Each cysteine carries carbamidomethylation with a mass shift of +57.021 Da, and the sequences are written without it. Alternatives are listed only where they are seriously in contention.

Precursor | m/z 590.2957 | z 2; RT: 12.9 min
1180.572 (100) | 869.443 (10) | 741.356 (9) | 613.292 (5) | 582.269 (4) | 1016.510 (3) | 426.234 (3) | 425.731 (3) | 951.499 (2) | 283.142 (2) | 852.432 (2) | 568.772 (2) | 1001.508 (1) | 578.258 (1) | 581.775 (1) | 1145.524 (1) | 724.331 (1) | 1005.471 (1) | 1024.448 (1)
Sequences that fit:
1) YFKQSYTSR	0.99
Mods: none | Chemical formula: C54H78N14O16 | Calculated monoisotopic mass: 1178.5720 Da | Precursor mass error: +4.1 ppm | Share of listed intensity explained: 22% | Bond coverage: 5 of 8 | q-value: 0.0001 | Precursor neutral mass: 1178.577 Da
Ion assignments: 283.142: a2 | 581.775: precursor-NH3++ | 613.292: y5 | 724.331: y6-NH3 | 741.356: y6 | 852.432: y7-NH3 | 869.443: y7 | 1005.471: b8 | 1016.510: y8

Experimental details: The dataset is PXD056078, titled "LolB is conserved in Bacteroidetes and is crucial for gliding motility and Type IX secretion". organism=Flavobacterium johnsoniae. The proteins underwent trypsin digestion. The experiment used timsTOF Pro as its mass spectrometer.